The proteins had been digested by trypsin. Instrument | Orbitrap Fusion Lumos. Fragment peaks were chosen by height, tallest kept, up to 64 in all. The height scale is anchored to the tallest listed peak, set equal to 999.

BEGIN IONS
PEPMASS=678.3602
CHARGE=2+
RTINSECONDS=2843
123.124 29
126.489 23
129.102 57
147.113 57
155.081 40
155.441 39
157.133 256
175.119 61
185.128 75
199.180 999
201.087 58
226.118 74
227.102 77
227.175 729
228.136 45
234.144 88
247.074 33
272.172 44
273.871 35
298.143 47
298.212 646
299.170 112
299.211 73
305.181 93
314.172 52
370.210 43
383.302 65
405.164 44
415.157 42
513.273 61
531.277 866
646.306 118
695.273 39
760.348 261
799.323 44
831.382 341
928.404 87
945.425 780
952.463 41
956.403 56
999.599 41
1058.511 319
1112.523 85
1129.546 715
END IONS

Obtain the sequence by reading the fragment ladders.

Since the precursor at m/z 678.3602 has charge 2+, its neutral mass is 1354.706 Da.

The y ladder begins at 19.018 (water plus a proton) and is read from the C-terminus:
y1 147.113: +128.095 = K
y2 234.144: +87.031 = S
y3 305.181: +71.037 = A
y5 531.277: +226.096 = maybe E + P; order not shown
y6 646.306: +115.029 = D
y7 760.348: +114.042 = N
y8 831.382: +71.034 = A
y9 945.425: +114.043 = N
y10 1058.511: +113.086 = L/I
y11 1129.546: +71.035 = A
Step from the last y ion to MH+: 226.17 = tentatively L/I + L/I

For the b series, read from the N-terminus and start from a proton (1.007):
b2 227.175: +226.168 = tentatively L/I + L/I
b3 298.212: +71.037 = A

Putting the steps together: <226.168>ALNAND<226.096>ASK. This is not a full sequence. L = Leu or Ile.

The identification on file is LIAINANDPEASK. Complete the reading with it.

LI accounts for the 226.168 gap (calc. 226.168).
PE accounts for the 226.096 gap (calc. 226.095).
Total: 1354.709 Da calculated, 1354.706 Da from the precursor.

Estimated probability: 99%
Peaks accounted for: 147.113 y(1) | 234.144 y(2) | 305.181 y(3) | 531.277 y(5) | 646.306 y(6) | 760.348 y(7) | 831.382 y(8) | 945.425 y(9) | 1058.511 y(10) | 1129.546 y(11) | 227.175 b(2) | 298.212 b(3) | 129.102 y(1)-H2O | 928.404 y(9)-NH3 | 1112.523 y(11)-NH3 | 199.180 a(2) | 157.133 int IA-CO | 185.128 int IA | 201.087 int EA | 227.102 int PE | 228.136 int IN | 299.170 int AIN | 370.210 int AINA | 415.157 int NAND